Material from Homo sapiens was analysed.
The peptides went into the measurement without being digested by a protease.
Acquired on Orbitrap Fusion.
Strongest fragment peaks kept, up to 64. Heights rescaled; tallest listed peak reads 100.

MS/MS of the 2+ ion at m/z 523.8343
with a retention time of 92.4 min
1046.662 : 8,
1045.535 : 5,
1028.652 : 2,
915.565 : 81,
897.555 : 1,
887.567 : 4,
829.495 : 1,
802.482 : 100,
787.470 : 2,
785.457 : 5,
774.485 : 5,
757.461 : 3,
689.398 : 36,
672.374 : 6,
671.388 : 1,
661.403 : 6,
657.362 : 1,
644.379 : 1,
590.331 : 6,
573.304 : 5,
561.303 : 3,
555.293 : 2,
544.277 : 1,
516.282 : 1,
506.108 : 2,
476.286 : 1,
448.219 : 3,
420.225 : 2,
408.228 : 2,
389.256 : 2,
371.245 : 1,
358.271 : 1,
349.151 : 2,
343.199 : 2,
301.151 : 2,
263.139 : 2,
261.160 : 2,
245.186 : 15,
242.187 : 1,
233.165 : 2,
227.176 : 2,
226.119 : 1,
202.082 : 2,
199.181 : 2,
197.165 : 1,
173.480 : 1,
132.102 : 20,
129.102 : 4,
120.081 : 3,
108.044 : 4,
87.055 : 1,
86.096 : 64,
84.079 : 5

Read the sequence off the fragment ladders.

The neutral mass of the precursor (m/z 523.8343, 2+) is 1045.654 Da.

We read the y series from the C-terminus, starting from water plus a proton (19.018):
y1 132.102: +113.084 = L/I
y2 245.186: +113.084 = L/I
y3 358.271: +113.085 = L/I
From the final y ion to the full peptide (MH+): 688.39 = a gap (residues unknown)

b ladder (N-terminus first), start = proton (1.007):
b2 242.187: +241.180 = tentatively K + L/I, order unknown
b3 389.256: +147.069 = F
b4 476.286: +87.030 = S
b5 590.331: +114.045 = N
b6 689.398: +99.067 = V
b7 802.482: +113.084 = L/I
b8 915.565: +113.083 = L/I
Final b -> MH+ less water: 113.09 = L/I

Partial sequence: {241.180}FSNVLLL. L is written for L/I.

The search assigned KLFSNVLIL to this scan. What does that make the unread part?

241.180 Da is KL, whose residues add up to 241.179.
The peptide's calculated mass is 1045.654 Da.

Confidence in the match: high, 99%
Annotation:
84.079  Imm-K-17
86.096  Imm-L/I
87.055  Imm-N
120.081  Imm-F
132.102  y1
202.082  int SN
227.176  y2-18
233.165  int LF-28
242.187  b2
245.186  y2
261.160  int LF
301.151  int SNV
349.151  int FSN
358.271  y3
371.245  b3-18
389.256  b3
448.219  int FSNV
476.286  b4
573.304  b5-17
590.331  b5
661.403  a6
671.388  b6-18
672.374  b6-17
689.398  b6
774.485  a7
785.457  b7-17
787.470  y7-18
802.482  b7
887.567  a8
897.555  b8-18
915.565  b8
1046.662  p